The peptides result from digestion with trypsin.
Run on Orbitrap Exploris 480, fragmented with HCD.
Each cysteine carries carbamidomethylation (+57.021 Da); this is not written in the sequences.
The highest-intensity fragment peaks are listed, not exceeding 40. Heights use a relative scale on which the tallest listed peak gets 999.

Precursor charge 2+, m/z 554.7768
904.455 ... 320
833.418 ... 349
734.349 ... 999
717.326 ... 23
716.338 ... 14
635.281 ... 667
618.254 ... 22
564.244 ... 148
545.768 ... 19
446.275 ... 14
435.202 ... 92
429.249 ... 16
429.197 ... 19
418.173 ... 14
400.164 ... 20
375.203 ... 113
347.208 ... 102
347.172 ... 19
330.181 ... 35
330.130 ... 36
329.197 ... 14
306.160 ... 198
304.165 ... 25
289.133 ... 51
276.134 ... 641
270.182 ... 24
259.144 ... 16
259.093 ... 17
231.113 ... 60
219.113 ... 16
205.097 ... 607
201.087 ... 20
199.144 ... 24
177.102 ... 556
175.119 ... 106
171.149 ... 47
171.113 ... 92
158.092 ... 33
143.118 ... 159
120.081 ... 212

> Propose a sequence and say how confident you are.
GFAVVAEEMR, 99%

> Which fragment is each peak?
734.35 is y6 | 635.28 is y5 | 276.13 is b3 | 205.10 is b2 | 177.10 is a2 | 833.42 is y7 | 904.46 is y8 | 120.08 is Imm-F | 306.16 is y2 | 143.12 is int. AV-CO | 564.24 is y4 | 375.20 is b4 | 175.12 is y1 | 347.21 is a4 | 171.11 is int. AV | 435.20 is y3 | 289.13 is y2-NH3 | 171.15 is int. VV-CO | 330.13 is int. AEE | 158.09 is y1-NH3 | 199.14 is int. VV | 270.18 is int. AVV | 717.33 is y6-NH3 | 618.25 is y5-NH3 | 201.09 is int. AE | 429.20 is int. VAEE | 545.77 is parent-H2O²⁺ | 259.09 is int. EE | 219.11 is int. FA | 716.34 is y6-H2O | 418.17 is y3-NH3

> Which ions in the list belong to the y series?
y1, y2, y3, y4, y5, y6, y7 and y8.

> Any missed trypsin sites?
None present.

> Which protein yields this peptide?
Chemotaxis protein (GQ588_03170, A0A857DFY5), residues 204 to 213.

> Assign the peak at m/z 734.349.
m/z 734.349 is y6: the last 6 residues (VAEEMR), charge 1+.